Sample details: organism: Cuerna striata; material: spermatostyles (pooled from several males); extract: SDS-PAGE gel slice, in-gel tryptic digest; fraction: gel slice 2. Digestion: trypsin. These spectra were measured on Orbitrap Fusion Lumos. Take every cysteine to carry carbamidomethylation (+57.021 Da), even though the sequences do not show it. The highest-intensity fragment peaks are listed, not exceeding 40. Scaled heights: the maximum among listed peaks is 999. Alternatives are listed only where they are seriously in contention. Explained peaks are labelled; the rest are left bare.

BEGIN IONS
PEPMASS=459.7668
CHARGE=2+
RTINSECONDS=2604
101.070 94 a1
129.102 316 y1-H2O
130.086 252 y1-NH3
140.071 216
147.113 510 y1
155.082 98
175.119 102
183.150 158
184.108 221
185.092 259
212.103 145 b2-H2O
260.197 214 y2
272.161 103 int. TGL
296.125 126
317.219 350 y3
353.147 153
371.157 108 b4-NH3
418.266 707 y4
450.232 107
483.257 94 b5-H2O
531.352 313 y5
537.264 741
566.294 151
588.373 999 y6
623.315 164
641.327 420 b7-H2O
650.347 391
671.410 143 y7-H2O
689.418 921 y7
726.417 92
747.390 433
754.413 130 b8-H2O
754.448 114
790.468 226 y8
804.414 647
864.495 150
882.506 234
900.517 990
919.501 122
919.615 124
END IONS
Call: QTTGLTGLK - 99%
PTMs: none
Share of listed intensity explained: 51%
Backbone bonds with an ion: 8 of 8
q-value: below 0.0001
Neutral mass: 917.519 Da